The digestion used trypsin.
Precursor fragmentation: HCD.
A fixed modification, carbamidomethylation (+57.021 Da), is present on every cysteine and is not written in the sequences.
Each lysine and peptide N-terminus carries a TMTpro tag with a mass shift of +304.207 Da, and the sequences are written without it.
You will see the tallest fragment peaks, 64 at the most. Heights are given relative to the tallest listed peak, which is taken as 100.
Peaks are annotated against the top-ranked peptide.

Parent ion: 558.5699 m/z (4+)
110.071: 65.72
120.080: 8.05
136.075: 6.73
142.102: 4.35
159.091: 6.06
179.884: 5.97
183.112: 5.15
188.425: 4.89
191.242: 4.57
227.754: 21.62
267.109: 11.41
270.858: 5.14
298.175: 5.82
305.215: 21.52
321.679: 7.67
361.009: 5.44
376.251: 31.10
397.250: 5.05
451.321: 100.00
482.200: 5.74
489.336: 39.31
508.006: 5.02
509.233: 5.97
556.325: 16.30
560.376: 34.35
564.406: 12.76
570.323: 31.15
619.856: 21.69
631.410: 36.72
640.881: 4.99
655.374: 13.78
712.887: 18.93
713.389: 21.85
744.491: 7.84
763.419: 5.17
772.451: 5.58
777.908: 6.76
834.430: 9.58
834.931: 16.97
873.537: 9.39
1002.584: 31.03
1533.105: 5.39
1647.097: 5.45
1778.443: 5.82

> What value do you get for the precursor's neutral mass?
From (m/z − 1.00728) × 4 we get 2230.250 Da.

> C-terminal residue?
Lysine [K].

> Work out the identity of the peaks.
y1 = 451.321; imm H = 110.071; b2 = 489.336; b4 = 631.410; b3 = 560.376; b8^2 = 570.323; b1 = 376.251; b7 = 1002.584; b11^2+i = 713.389; b9^2 = 619.856; cleaved tag = 305.215; b11^2 = 712.887; b13^2+i = 834.931; b10^2 = 655.374; y2 = 564.406; int(EH) = 267.109; b13^2 = 834.430; b6 = 873.537; b5 = 744.491; int(LEEH) = 509.233

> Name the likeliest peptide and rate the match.
ALAALEEHVADENLK, probability 0.99

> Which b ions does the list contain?
b1, b2, b3, b4, b5, b6, b7, b8, b9, b10, b11 and b13.

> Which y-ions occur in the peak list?
y1 and y2.

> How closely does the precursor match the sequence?
Calc. m/z 558.5686, error +2.3 ppm.